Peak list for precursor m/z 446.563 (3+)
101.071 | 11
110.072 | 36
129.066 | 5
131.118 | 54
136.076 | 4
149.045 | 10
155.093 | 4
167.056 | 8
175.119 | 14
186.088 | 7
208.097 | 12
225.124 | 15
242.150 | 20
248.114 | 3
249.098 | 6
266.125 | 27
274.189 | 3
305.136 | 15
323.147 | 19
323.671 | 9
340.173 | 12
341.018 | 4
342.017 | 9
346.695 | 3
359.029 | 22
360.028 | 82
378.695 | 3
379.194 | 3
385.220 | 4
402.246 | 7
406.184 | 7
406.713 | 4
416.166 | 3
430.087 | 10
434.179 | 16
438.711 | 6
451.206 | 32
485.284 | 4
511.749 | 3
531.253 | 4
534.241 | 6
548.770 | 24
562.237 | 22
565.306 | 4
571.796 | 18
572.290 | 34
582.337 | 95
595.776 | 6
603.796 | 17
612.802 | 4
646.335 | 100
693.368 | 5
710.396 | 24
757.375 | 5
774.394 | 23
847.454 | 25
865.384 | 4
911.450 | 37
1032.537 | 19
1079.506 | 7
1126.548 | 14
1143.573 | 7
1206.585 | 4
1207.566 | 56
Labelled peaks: 175.119 (y1), 274.189 (y2), 402.246 (y3), 646.335 (y5), 323.671 (y5^2), 774.394 (y6), 911.450 (y7), 548.770 (y9^2), 612.802 (y10^2), 242.150 (b2), 385.220 (y3-17), 485.284 (y4-64), 582.337 (y5-64), 710.396 (y6-64), 847.454 (y7-64), 511.749 (y8-17^2), 1032.537 (y9-64), 1079.506 (y9-17), 1207.566 (y10-17), 225.124 (b2-17), 323.147 (int(GQH)), 451.206 (int(QGQH)), 101.071 (immonium Q), 110.072 (immonium H)
Leading candidate: LQGQHQPM[Oxidation]QVR
P(correct): 99%
Mods: oxidation on M8; Monoisotopic mass: 1336.6670 Da; Explained intensity: 55%; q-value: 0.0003; Precursor neutral mass: 1336.667 Da; Order not shown by the fragments: G3-Q4, P7-M8

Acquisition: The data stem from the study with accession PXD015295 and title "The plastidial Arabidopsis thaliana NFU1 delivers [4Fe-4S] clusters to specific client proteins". Taxon: Arabidopsis thaliana. Sample details: material: seedlings; time: 14 days; extract: anti-GFP co-immunoprecipitate. The digesting enzyme was trypsin. Acquisition was done on Q Exactive. The software merged each recognised isotope cluster into one peak at charge 1.